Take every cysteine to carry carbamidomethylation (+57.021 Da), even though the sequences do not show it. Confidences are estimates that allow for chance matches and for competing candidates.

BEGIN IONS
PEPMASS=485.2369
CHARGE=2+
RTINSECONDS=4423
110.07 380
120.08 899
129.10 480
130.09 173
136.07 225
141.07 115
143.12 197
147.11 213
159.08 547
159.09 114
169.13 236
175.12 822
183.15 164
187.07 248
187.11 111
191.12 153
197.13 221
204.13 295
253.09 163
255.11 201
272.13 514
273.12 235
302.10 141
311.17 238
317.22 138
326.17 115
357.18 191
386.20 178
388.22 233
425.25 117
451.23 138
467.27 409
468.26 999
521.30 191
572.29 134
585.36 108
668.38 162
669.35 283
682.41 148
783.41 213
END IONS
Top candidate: DADFGFIGK [firm, 99%]
Modifications: none
Chemical formula: C45H64N10O14
Calculated mass: 968.4603 Da
Precursor mass error: -1.1 ppm
Share of listed intensity explained: 35%
Cleavages seen: 6 of 8
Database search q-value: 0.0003
Measured neutral mass: 968.459 Da
Order not fixed by the main ion series: D1-A2, G5-F6
Fragment annotation: 120.08 -> imm F; 159.08 -> a2; 129.10 -> y1-H2O; 204.13 -> y2; 187.07 -> b2; 147.11 -> y1; 783.41 -> y7; 521.30 -> y5; 130.09 -> y1-NH3; 668.38 -> y6; 302.10 -> b3; 317.22 -> y3; 187.11 -> y2-NH3

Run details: Sample origin: Arabidopsis thaliana. Sample details: genotype: PRR9:PRR9-GFP transgenic; material: seedlings; treatment: blue light 40 µmol m-2 s-1; time: 5 h blue light from ZT0 (ZT5); medium: MS medium with 3% sucrose; extract: GFP-Trap immunoprecipitation of PRR9-GFP, on-bead trypsin digest. Digestion enzyme: trypsin. Measured on Orbitrap Fusion Lumos (HCD).